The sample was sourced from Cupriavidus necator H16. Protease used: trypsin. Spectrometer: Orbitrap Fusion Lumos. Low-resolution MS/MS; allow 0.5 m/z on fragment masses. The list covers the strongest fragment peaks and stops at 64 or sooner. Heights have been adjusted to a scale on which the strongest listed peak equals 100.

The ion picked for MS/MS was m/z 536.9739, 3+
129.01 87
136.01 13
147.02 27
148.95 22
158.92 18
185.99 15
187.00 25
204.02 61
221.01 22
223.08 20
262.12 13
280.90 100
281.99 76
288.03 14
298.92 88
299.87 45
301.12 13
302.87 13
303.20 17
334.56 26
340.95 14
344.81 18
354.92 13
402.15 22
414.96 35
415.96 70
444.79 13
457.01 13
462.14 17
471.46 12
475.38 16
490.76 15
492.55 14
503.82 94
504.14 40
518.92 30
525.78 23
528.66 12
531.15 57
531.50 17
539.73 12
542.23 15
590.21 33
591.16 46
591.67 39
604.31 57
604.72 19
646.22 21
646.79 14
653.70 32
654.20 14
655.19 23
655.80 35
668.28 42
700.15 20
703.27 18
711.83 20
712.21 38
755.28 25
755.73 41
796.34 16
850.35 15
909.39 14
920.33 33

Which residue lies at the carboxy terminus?
K, that is, lysine.

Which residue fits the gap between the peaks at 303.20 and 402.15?
The residue mass of valine (V) is 99.07, which matches the gap of 98.95.

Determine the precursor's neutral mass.
Result 1607.900 Da; calc: (m/z − 1.00728) × 3.

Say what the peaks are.
y1-H2O+ 129.01
y1+ 147.02
a2+ 158.92
y2-H2O+ 185.99
b2+ 187.00
y2+ 204.02
y3+ 303.20
y6++ 334.56
y4+ 402.15
b9-H2O++ 462.14
b9++ 471.46
y14+++ 503.82
b10++ 539.73
b5+ 542.23
y11++ 591.16
b11++ 604.31
b12++ 653.70
y12++ 655.80
y6+ 668.28
y13++ 712.21
y14++ 755.73
y7+ 796.34
y8+ 909.39

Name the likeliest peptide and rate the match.
VSLKNGTLQHEVVGK
Est. probability: 99%

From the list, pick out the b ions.
b2, b5, b9, b10, b11 and b12.

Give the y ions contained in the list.
y1, y2, y3, y4, y6, y7, y8, y11, y12, y13 and y14.

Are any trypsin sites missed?
The enzyme failed to cut after K4, giving a count of 1.